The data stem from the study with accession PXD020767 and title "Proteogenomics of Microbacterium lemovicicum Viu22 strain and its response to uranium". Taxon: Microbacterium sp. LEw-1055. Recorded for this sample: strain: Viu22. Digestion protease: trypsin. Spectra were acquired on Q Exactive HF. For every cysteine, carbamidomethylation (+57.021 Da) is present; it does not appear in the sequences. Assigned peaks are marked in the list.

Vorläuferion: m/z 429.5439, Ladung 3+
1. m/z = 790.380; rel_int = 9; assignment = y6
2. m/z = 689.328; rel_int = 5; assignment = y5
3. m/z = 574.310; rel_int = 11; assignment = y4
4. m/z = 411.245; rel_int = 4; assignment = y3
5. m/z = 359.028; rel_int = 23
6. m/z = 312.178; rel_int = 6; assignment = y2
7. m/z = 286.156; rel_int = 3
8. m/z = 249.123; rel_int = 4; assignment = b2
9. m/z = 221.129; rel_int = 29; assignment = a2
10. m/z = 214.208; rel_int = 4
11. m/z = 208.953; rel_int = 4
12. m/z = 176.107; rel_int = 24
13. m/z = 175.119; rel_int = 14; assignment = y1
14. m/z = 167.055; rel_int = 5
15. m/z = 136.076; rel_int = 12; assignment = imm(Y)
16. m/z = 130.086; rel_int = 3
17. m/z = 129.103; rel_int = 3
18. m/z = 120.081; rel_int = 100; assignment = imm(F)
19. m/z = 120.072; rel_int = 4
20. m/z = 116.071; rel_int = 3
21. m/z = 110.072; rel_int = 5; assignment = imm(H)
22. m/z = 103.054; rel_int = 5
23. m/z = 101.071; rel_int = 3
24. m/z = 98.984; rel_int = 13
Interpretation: FTTFTDYVHR
Posterior probability: 0.99
Runners-up: -
Calculated monoisotopic mass: 1285.6091 Da; Backbone bonds with an ion: 7 of 9; Neutral mass: 1285.610 Da